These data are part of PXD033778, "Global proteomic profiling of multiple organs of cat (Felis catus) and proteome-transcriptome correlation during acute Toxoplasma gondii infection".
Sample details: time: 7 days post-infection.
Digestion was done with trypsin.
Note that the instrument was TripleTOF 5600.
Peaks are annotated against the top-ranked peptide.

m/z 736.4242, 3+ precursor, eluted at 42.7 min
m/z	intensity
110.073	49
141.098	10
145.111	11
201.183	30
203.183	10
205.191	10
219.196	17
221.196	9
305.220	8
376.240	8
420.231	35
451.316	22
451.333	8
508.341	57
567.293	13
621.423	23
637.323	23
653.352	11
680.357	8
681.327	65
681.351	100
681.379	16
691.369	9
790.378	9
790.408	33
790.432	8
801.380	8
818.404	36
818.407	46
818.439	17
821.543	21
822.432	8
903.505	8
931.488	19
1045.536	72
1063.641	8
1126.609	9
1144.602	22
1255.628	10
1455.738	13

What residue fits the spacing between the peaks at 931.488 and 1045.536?
Measured gap 114.048 versus residue mass 114.043: a match to asparagine (N).

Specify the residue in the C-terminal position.
Lysine, K.

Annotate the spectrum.
110.073 → H immonium
451.316 → y1
508.341 → y2
621.423 → y3
637.323 → b8(2+)
653.352 → a3
681.351 → b3
790.408 → a4
801.380 → b4-NH3
818.407 → b4
821.543 → y5
931.488 → b5
1045.536 → b6
1126.609 → b7-H2O
1144.602 → b7
1255.628 → b8-H2O
1455.738 → b10-H2O

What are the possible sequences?
[iTRAQ8plex]-DFNHINVELSLLGK[iTRAQ8plex]
Match confidence: 0.99

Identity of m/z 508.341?
m/z 508.341 is labelled y2, which refers to the last 2 residues (GK), charge 1+.